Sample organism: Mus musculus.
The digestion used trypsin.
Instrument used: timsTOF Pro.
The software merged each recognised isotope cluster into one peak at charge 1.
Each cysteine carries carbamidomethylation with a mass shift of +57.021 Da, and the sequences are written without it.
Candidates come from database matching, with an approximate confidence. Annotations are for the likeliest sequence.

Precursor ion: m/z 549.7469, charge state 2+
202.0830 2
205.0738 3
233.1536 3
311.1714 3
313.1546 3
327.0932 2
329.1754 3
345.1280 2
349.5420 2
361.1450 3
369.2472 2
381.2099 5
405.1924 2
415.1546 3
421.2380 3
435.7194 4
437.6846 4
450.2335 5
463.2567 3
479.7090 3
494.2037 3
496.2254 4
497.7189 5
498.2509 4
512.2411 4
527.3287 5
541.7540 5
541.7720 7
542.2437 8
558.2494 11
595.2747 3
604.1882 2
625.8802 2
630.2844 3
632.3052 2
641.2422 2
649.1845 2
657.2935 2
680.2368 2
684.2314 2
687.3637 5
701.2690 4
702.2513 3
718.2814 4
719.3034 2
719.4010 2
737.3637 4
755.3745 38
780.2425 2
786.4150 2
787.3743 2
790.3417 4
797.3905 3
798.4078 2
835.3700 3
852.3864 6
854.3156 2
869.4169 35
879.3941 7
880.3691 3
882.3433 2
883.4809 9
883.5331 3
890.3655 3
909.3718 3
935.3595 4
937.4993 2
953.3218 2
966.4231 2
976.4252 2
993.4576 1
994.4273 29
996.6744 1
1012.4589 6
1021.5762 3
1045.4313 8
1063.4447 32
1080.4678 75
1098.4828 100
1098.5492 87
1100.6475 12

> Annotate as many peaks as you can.
202.0830: a2
327.0932: b3-NH3
381.2099: y3
558.2494: b4
718.2814: b5
755.3745: y5
852.3864: y6-NH3
869.4169: y6
935.3595: b7-NH3
1098.4828: prec

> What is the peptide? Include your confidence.
- DNNK(hib)CYAK (confidence 90%)

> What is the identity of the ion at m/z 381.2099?
m/z 381.2099 is assigned as y3, that is, the last 3 residues (YAK), charge 1+.